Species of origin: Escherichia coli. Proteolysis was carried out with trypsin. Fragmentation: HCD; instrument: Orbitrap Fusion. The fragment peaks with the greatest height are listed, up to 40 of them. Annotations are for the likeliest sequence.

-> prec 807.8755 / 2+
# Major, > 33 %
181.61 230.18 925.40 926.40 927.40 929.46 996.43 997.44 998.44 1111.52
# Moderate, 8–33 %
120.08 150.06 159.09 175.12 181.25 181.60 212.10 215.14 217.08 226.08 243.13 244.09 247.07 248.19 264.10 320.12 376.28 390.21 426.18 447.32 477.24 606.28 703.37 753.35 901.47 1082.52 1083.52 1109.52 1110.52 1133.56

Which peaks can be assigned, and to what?
150.06 = y1 +M, 264.10 = y2 +N, 390.21 = b1 +(+229.16)-C(+57.02), 477.24 = b2 +S, 606.28 = b3 +E, 753.35 = b4 +F, 925.40 = b6 +GD, 996.43 = b7 +A, 1109.52 = b8 +I, 247.07 = y2-NH3, 244.09 = int GDA, 320.12 = int FGD, 120.08 = Imm-F

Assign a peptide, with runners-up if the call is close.
(+229.16)-C(+57.02)SEFGDAIIENM
Reliability: 0.99

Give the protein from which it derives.
Isocitrate dehydrogenase [NADP] (icd, P08200), residues 405 to 416.

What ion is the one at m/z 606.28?
m/z 606.28 is labelled b3, which refers to the first 3 residues (CSE), charge 1+.

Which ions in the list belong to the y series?
y1 and y2.

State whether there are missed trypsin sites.
No missed sites.